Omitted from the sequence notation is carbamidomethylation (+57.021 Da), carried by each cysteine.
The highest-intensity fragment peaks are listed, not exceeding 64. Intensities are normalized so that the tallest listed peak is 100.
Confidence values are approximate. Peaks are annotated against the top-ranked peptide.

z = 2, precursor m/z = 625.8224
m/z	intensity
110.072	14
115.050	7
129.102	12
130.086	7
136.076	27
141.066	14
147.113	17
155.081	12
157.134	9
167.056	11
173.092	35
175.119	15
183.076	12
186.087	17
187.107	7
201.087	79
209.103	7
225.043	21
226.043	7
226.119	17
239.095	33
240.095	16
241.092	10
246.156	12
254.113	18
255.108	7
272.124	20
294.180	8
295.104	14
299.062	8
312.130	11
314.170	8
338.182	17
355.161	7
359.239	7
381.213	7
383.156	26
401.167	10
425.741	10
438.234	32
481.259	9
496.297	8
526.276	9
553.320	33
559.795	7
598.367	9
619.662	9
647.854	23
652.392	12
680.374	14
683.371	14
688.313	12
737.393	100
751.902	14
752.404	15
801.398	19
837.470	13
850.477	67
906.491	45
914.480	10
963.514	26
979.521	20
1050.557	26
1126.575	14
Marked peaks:
m/z 737.393: y(6)
m/z 201.087: b(2)
m/z 850.477: y(7)
m/z 173.092: a(2)
m/z 438.234: y(4)
m/z 1050.557: y(9)
m/z 383.156: b(4)-H2O
m/z 272.124: b(3)
m/z 979.521: y(8)
m/z 254.113: b(3)-H2O
m/z 147.113: y(1)
m/z 680.374: y(5)
m/z 129.102: y(1)-H2O
m/z 183.076: b(2)-H2O
m/z 425.741: y(7)^2+
m/z 401.167: b(4)
m/z 481.259: y(8)-H2O^2+
m/z 294.180: y(2)
m/z 314.170: internal AEL
m/z 381.213: y(3)
m/z 130.086: y(1)-NH3
Best candidate: EAAELGK(+114.04)GSFK 0.99
Mods: a diglycine remnant of ubiquitin on K7
Theoretical neutral mass: 1249.6303 Da
Precursor error: -0.0 ppm
Explained intensity: 47%
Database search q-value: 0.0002
Neutral mass: 1249.630 Da
Order taken from the database: E1-A2

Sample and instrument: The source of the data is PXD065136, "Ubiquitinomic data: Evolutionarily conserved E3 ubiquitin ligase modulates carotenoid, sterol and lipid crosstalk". The biological material was derived from Phaffia rhodozyma. Experimental condition: strain: CBS 6938; genotype: wild type; material: cells; time: 12 h culture; extract: K-ε-GG ubiquitin remnant peptide enrichment. The enzyme used for digestion was trypsin. The instrument was Q Exactive HF-X, and the fragmentation method was HCD.